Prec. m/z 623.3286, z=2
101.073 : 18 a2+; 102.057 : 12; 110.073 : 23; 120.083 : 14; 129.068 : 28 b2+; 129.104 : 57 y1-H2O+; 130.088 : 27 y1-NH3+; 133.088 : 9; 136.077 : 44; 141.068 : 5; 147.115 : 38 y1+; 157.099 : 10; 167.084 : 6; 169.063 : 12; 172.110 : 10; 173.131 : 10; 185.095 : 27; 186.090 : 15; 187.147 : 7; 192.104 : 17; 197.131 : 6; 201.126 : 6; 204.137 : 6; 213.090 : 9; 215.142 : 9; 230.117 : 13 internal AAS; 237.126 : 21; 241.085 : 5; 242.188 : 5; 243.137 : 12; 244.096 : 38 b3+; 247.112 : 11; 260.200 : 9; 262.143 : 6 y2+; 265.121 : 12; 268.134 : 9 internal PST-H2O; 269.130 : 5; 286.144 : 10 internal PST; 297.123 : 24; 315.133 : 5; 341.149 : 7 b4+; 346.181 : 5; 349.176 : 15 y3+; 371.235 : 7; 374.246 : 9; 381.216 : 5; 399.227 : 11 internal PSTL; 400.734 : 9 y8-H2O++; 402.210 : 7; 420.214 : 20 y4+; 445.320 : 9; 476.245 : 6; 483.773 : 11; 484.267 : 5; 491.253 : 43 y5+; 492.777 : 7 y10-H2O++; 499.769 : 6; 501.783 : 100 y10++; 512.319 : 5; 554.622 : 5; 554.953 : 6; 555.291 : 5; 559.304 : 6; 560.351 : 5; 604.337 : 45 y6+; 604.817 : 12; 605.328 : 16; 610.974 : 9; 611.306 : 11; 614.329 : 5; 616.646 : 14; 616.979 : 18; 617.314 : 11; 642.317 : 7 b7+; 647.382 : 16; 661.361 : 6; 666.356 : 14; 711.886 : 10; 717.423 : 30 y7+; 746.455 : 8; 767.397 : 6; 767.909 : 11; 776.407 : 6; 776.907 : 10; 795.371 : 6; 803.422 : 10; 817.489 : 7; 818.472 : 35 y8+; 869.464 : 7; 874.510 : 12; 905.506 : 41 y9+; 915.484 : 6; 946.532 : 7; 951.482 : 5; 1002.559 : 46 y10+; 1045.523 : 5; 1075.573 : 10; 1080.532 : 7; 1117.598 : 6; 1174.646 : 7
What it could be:
1. AGDPSTLIAASDK	99%
Modified residues: none
Calculated mass: 1244.6248 Da
Mass error: +14.3 ppm
Bonds covered: 11 of 12
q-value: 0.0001
Source protein: UDP-glucose 4-epimerase (galE, A0AAW9JYU7)
Measured neutral mass: 1244.643 Da

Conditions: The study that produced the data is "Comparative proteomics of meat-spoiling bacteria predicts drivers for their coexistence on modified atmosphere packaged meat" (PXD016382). The enzyme used for digestion was trypsin. Measured on Q Exactive HF-X (HCD).